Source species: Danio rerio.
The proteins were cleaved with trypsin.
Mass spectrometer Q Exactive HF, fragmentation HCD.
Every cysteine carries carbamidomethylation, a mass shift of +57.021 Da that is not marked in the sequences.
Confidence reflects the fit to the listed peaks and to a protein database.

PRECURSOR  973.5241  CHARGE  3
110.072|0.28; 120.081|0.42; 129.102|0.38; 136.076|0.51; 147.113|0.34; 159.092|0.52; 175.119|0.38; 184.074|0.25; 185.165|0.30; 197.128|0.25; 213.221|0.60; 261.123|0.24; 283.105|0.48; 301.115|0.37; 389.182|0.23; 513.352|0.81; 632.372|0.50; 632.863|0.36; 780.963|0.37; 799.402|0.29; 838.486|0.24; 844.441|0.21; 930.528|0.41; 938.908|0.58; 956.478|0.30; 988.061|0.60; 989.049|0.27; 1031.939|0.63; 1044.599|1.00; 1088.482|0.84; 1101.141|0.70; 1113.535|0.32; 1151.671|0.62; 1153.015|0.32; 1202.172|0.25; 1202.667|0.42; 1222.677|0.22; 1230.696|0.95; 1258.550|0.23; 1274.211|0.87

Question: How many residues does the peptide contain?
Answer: Its length is 28 residues.

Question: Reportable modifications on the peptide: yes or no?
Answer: The answer is no.

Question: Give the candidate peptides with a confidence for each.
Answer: EGNASGTTLLDALDAILPPSRPTDKPLR
Posterior probability: 99%

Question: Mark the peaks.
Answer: y1 +R = 175.119 | y4 +KPL = 513.352 | y11++ = 632.372 | y14++ +AIL = 780.963 | y15++ +D = 838.486 | y17++ +AL = 930.528 | y18++ +D = 988.061 | y19++ +L = 1044.599 | y20++ +L = 1101.141 | y21++ +T = 1151.671 | y22++ +T = 1202.172 | y23++ +G = 1230.696 | y24++ +S = 1274.211 | b3 +EGN = 301.115 | b3-H2O = 283.105 | y22++ M+1 = 1202.667

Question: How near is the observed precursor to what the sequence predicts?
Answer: The mass error is -0.1 ppm, as the calculated m/z is 973.5242.

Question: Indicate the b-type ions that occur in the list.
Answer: b3.